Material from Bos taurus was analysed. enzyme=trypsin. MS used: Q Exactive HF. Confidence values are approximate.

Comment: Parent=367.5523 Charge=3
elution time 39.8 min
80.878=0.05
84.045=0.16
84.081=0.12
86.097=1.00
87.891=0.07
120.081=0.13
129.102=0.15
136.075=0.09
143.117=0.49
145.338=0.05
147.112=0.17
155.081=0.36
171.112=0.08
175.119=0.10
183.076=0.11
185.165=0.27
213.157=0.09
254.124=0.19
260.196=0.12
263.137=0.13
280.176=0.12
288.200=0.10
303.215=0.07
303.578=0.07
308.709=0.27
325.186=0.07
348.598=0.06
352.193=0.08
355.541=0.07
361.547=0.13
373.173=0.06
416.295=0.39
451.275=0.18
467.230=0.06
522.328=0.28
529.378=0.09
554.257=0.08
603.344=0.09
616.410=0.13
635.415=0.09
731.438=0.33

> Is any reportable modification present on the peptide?
Modifications to report: none.

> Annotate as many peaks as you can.
mz,ion
147.112,y1 +K
303.215,y2 +R
416.295,y3 +L
529.378,y4 +L
616.410,y5 +S
308.709,y5 2+
731.438,y6 +D
451.275,y8 2+ +GI
129.102,y1-H2O
183.076,b2-NH3
352.193,b4-H2O
554.257,b6-H2O
361.547,p-H2O 3+
143.117,internal-GI-CO
171.112,internal-GI
373.173,internal-GIDS
84.045,imm. Q-NH3
84.081,imm. K-NH3
86.097,imm. L/I

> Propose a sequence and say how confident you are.
QAGIDSLLRK
Certainty: 0.99

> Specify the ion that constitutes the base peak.
m/z 86.097 is due to imm. L/I, that is, the immonium ion of leucine or isoleucine.

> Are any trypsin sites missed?
Total missed: 1 (after R9).

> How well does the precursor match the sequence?
Calc. m/z 367.5523, error +0.1 ppm.

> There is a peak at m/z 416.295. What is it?
Peak m/z 416.295 -> y3: the last 3 residues (LRK), charge 1+.